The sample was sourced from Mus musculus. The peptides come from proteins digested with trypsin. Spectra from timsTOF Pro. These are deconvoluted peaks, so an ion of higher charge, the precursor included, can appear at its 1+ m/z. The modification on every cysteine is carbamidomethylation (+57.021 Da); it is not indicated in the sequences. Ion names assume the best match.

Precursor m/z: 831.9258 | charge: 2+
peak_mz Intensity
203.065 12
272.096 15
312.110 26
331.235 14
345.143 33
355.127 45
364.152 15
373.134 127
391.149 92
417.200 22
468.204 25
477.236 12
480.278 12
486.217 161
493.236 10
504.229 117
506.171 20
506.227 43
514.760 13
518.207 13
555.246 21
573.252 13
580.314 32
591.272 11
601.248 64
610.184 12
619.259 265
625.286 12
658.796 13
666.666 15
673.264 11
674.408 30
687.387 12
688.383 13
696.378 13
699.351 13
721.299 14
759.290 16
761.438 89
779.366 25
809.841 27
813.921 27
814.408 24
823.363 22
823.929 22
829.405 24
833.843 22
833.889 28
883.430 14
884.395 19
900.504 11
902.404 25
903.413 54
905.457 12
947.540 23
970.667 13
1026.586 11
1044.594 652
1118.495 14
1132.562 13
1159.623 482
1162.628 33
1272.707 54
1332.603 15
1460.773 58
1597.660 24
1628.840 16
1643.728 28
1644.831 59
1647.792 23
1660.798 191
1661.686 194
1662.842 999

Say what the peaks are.
331.235 y3 +LAK | 674.408 y5 +K[hydroxyisobutyryl]E | 761.438 y6 +S | 947.540 y8 +SV | 1044.594 y9 +P | 1159.623 y10 +D | 580.314 y10^2 | 1272.707 y11 +I | 687.387 y12^2 +T | 1460.773 y13 +S | 203.065 b2 +DS | 391.149 b4 +ST | 504.229 b5 +I | 619.259 b6 +D | 902.404 b9 +PSV | 1332.603 b12 +SK[hydroxyisobutyryl]E | 1026.586 y9-H2O | 373.134 b4-H2O | 486.217 b5-H2O | 601.248 b6-H2O | 884.395 b9-H2O | 1662.842 prec | 417.200 internal STID

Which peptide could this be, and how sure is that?
DSSTIDPSVSK[hydroxyisobutyryl]ELAK (confidence 85%)